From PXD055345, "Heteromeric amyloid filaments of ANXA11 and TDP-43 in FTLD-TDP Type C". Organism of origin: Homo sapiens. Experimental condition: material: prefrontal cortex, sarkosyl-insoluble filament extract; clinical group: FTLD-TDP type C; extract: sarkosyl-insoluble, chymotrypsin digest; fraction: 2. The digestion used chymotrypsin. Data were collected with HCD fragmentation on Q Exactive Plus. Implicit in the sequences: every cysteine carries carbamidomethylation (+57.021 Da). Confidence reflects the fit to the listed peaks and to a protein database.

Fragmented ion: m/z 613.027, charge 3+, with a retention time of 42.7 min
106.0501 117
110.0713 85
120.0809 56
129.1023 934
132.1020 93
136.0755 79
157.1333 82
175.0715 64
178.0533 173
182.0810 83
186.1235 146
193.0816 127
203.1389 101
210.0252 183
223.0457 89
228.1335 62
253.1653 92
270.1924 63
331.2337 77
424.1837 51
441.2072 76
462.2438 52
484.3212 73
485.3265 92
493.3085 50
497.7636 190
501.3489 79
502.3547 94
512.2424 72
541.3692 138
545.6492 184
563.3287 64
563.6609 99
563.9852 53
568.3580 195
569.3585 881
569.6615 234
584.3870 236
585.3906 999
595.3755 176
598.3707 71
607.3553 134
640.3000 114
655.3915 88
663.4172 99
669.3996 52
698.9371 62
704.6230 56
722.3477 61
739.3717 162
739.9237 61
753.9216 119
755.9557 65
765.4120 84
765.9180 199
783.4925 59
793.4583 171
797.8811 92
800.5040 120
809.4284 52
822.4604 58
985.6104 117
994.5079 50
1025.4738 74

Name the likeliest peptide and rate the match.
[Gln->pyro-Glu]-QSKNAGAVIGKGGKNIKAL
P(correct): 0.99

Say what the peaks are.
132.10 -> y1 | 203.14 -> y2 | 331.23 -> y3 | 800.50 -> y8 | 985.61 -> y10 | 493.31 -> y10^2 | 663.42 -> y14^2 | 698.94 -> y15^2 | 755.96 -> y16^2 | 441.21 -> b4 | 512.24 -> b5 | 640.30 -> b7 | 739.37 -> b8 | 753.92 -> b16^2 | 424.18 -> b4-NH3 | 722.35 -> b8-NH3 | 607.36 -> prec-NH3^3

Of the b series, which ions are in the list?
b4, b5, b7, b8 and b16.